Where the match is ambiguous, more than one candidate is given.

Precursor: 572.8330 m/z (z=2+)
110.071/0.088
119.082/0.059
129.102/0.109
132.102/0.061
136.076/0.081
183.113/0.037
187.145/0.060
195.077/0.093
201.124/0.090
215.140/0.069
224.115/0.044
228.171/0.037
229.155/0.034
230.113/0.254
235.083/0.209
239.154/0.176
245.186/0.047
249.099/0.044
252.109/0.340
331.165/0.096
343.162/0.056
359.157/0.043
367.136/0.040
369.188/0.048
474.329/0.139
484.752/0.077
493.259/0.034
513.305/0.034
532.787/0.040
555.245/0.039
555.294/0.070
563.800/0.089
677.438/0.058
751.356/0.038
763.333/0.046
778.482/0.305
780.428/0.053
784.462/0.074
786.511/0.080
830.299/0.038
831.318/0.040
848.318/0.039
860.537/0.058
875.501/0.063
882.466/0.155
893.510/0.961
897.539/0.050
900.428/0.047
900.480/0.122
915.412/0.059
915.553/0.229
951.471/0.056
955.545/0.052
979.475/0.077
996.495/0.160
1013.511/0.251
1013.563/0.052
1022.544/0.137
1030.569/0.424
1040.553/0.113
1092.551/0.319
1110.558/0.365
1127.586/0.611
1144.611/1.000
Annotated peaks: {"y1": 132.102, "y2": 245.186, "y4": 474.329, "y7": 786.511, "y8": 915.553, "b2": 230.113, "b3": 359.157, "b8": 900.480, "b9": 1013.563, "y8-H2O": 897.539, "y9-H2O++": 513.305, "b5-NH3": 555.245, "b8-H2O": 882.466, "a3": 331.165}
Suggested sequence: TQENVVKTLL
Reliability: very high
Not ruled out: n/a
PTMs: none; Molecular formula: C50H89N13O17; Error: +1.3 ppm; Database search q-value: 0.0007; Protein: G1/S-specific cyclin-E1 (CCNE1, P24864); Position in protein: 179-188; Species: Homo sapiens; Measured neutral mass: 1143.651 Da; Order not fixed by the main ion series: T1-Q2, N4-V6, K7-T8
Likely interfering peptide: NHDTLRYLL, charge 2, m/z 572.81; its peaks: b2 252.109, b3 367.136, y5 677.438, y6 778.482, y7 893.510, b7 900.428, y8 1030.569

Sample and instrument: The sample originates from Homo sapiens. Sample conditions: material: primary tumor tissue (colon); clinical group: colorectal adenocarcinoma; extract: HLA class I peptides (W6/32 immunoprecipitation). Data were acquired on peptides that had not been treated with a protease. Instrument used: Orbitrap Ascend.